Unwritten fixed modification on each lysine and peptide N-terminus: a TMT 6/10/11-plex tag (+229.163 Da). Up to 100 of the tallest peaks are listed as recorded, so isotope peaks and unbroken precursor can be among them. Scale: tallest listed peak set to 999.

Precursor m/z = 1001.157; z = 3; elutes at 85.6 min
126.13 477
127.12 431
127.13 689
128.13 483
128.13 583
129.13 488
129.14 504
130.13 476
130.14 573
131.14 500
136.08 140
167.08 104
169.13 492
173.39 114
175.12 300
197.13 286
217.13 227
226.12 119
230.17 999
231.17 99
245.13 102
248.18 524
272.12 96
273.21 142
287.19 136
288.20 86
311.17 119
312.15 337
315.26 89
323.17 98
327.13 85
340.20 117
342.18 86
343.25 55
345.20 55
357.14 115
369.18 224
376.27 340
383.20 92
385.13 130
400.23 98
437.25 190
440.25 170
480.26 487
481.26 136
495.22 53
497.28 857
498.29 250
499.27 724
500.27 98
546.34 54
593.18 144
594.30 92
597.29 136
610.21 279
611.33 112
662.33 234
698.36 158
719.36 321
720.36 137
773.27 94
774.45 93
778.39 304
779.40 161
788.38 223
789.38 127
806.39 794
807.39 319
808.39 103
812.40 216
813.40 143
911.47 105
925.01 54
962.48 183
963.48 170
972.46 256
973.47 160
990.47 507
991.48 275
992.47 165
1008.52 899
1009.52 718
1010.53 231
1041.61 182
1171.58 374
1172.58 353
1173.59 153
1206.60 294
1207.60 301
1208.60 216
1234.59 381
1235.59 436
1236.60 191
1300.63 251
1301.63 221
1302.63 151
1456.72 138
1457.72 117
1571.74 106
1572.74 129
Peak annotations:
m/z 175.12: y1
m/z 400.23: y3
m/z 497.28: y4
m/z 611.33: y5
m/z 698.36: y6
m/z 812.40: y7
m/z 911.47: y8
m/z 1008.52: y9
m/z 1171.58: y10
m/z 1300.63: y11
m/z 1456.72: y13
m/z 1571.74: y14
m/z 287.19: b1
m/z 499.27: b3
m/z 662.33: b4
m/z 719.36: b5
m/z 806.39: b6
m/z 990.47: b8
m/z 1234.59: b10
m/z 383.20: y3-NH3
m/z 480.26: y4-NH3
m/z 594.30: y5-NH3
m/z 788.38: b6-H2O
m/z 972.46: b8-H2O
m/z 778.39: a6
m/z 962.48: a8
m/z 1206.60: a10
m/z 169.13: int PV-CO
m/z 197.13: int PV
m/z 217.13: int PF-CO
m/z 226.12: int PQ
m/z 245.13: int PF
m/z 272.12: int SPS
m/z 311.17: int PVN
m/z 312.15: int PVD
m/z 323.17: int PPQ
m/z 342.18: int PFP
m/z 369.18: int SPSP
m/z 597.29: int PVDGVE
m/z 136.08: Y immonium
m/z 230.17: whole tag
m/z 126.13: reporter
m/z 127.12: reporter
m/z 127.13: reporter
m/z 128.13: reporter
m/z 128.13: reporter
m/z 129.13: reporter
m/z 129.14: reporter
m/z 130.13: reporter
m/z 130.14: reporter
m/z 131.14: reporter
m/z 231.17: whole tag isotope
m/z 481.26: y4-NH3 isotope
m/z 498.29: y4 isotope
m/z 500.27: b3 isotope
m/z 720.36: b5 isotope
m/z 779.40: a6 isotope
m/z 789.38: b6-H2O isotope
m/z 807.39: b6 isotope
m/z 808.39: b6 2nd isotope
m/z 813.40: y7 isotope
m/z 963.48: a8 isotope
m/z 973.47: b8-H2O isotope
m/z 991.48: b8 isotope
m/z 992.47: b8 2nd isotope
m/z 1009.52: y9 isotope
m/z 1010.53: y9 2nd isotope
m/z 1172.58: y10 isotope
m/z 1173.59: y10 2nd isotope
m/z 1207.60: a10 isotope
m/z 1208.60: a10 2nd isotope
m/z 1235.59: b10 isotope
m/z 1236.60: b10 2nd isotope
m/z 1301.63: y11 isotope
m/z 1302.63: y11 2nd isotope
m/z 1457.72: y13 isotope
m/z 1572.74: y14 isotope
Best match: GPDYGSPSPFPVDGVEYPVNSNPPQR
Confidence: high
PTMs: only the fixed ones
Matched intensity: 87%
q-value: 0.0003
Measured neutral mass: 3000.449 Da

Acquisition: The sample under study is from Drosophila melanogaster. Sample details: run type: fraction series; strain: w1118; material: thorax (skeletal muscle), male; mixed conditions: age 1 week and 8 weeks; fraction: 10. For digestion, trypsin was used. Instrument and fragmentation method: Orbitrap Fusion, HCD.